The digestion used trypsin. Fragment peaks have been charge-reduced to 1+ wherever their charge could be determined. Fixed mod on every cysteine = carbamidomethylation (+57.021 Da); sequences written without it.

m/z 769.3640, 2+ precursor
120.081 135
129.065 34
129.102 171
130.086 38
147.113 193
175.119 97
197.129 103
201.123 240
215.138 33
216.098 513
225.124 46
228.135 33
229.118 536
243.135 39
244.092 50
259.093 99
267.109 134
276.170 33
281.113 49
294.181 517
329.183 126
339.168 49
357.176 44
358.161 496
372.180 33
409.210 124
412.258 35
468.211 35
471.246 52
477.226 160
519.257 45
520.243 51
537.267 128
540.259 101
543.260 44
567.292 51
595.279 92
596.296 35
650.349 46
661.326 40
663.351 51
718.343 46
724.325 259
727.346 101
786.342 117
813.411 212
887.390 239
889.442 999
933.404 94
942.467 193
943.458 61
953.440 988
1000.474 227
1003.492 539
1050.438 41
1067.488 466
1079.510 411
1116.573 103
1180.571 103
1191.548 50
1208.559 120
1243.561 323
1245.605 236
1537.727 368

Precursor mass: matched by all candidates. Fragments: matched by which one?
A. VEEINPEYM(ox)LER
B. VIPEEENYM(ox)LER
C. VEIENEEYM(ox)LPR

Answer: A
Per candidate, the matched b and y ions number 9 for A, 2 for B and 6 for C.

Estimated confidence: 0.99
Labelled peaks: y1 at 175.119 | a2 at 201.123 | b2 at 229.118 | int. EIN-H2O at 339.168 | int. EIN at 357.176 | b3 at 358.161 | int. EEI at 372.180 | b4 at 471.246 | y7^2+ at 477.226 | y5-CH4SO at 663.351 | y5 at 727.346 | y7-CH4SO at 889.442 | y7 at 953.440 | y8-CH4SO at 1003.492 | y8 at 1067.488 | y9-CH4SO at 1116.573 | y9 at 1180.571 | precursor at 1537.727